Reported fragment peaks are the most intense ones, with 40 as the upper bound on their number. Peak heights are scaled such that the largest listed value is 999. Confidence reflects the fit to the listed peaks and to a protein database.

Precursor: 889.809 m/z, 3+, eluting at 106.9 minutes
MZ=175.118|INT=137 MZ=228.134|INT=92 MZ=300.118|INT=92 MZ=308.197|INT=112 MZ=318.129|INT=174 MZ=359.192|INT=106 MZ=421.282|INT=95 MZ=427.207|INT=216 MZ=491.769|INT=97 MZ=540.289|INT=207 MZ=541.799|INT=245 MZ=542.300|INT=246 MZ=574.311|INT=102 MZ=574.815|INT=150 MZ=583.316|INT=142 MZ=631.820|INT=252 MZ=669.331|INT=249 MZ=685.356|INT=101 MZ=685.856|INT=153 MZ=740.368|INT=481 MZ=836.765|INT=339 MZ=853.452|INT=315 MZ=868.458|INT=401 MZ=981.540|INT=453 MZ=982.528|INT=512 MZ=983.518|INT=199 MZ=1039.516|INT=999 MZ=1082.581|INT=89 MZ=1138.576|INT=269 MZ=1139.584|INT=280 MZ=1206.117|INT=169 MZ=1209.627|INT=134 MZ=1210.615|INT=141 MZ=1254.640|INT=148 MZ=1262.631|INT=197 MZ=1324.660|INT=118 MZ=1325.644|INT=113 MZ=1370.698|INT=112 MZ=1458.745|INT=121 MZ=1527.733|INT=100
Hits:
1. VQVGM(ox)VGVNVPIPVPVAYHTFGGWK: 0.60
Neutral mass: 2666.405 Da
Fragment annotation:
* 982.528 = y18-17^2+
* 1139.584 = b22^2+
* 631.820 = y11^2+
* 669.331 = b7-18
* 1262.631 = y11
* 1458.745 = y13
* 228.134 = b2
Likely also present: SAPPLLSC(cam)TVITTDAVGELAEIHDR [z=3] - y1 175.118, y3 427.207, y4 540.289, y6 740.368, y7 853.452, y9 1039.516, y10 1138.576, y11 1209.627

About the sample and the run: In terms of species, the sample is from Mycobacterium tuberculosis H37Rv. Cleavage enzyme: trypsin. The spectra were recorded on Orbitrap Eclipse.